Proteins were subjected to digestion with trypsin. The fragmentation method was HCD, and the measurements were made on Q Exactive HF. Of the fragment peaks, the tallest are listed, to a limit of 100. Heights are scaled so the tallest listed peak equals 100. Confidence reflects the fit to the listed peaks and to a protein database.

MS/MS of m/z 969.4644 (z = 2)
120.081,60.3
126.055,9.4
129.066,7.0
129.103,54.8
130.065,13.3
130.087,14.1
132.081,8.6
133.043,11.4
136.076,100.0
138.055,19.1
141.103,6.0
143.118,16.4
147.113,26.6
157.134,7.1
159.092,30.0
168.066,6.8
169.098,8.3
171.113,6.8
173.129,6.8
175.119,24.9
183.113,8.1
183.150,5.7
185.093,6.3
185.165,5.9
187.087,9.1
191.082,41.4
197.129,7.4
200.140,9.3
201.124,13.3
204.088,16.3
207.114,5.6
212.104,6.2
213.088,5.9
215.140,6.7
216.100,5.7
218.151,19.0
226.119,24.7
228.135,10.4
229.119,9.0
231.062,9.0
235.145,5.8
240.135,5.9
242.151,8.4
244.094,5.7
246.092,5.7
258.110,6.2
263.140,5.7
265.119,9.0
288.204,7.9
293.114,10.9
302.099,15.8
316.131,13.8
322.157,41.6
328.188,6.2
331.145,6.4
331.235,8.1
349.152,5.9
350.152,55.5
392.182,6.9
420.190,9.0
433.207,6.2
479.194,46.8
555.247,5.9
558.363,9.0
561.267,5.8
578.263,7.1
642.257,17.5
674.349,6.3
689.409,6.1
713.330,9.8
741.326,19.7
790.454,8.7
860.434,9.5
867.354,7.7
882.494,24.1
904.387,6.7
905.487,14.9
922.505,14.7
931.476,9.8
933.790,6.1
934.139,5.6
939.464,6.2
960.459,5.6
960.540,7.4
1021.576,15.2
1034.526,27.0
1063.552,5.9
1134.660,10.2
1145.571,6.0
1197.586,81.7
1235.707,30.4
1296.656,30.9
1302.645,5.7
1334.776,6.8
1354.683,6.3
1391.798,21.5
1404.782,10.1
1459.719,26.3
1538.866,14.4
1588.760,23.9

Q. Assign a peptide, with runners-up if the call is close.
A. {"YWEYVYEDTMNLIAK": "99%"}

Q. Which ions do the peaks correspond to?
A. y1-H2O = 129.103; y1-NH3 = 130.087; immonium Y = 136.076; y1 = 147.113; immonium W = 159.092; y2-H2O = 200.140; y2-NH3 = 201.124; y2 = 218.151; int. NL = 228.135; int. YV-CO = 235.145; int. MN = 246.092; int. YV = 263.140; int. EY-CO = 265.119; int. EY = 293.114; int. WE = 316.131; a2 = 322.157; y3 = 331.235; b2 = 350.152; int. EYV = 392.182; b3 = 479.194; int. EYVY = 555.247; y5 = 558.363; int. WEYV = 578.263; b4 = 642.257; y6 = 689.409; a5 = 713.330; b5 = 741.326; y7 = 790.454; b6 = 904.387; y8 = 905.487; precursor-H2O++ = 960.459; y9 = 1034.526; y10 = 1197.586; y11 = 1296.656; y12 = 1459.719; y13 = 1588.760

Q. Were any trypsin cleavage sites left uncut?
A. Count: 0.

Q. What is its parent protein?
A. Citrate synthase (101737646, A0A8R1WJA5), residues 196 to 210.

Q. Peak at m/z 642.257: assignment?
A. m/z 642.257: b4, the first 4 residues (YWEY), charge 1+.